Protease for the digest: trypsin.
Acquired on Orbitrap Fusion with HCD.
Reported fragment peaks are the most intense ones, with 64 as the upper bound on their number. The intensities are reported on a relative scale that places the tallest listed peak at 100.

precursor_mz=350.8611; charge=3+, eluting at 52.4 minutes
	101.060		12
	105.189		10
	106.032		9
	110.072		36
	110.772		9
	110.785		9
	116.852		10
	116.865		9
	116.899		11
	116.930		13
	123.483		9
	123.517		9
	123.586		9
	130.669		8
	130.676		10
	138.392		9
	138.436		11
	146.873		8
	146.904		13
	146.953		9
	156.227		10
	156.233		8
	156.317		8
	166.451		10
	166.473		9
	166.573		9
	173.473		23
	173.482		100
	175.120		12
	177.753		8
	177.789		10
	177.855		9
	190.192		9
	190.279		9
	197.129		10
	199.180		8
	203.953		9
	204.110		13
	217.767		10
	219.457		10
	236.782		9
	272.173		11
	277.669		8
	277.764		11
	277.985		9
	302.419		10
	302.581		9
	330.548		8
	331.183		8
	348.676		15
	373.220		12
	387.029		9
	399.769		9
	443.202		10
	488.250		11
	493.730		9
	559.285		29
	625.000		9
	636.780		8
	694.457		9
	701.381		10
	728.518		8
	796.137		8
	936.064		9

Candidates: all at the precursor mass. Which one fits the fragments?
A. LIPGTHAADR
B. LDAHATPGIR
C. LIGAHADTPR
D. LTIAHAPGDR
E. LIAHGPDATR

C

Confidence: 99%
Marked peaks: Imm-H = 110.072, y1 = 175.120, a2 = 199.180, y2 = 272.173, y6++ = 348.676, y3 = 373.220, y4 = 488.250, y5 = 559.285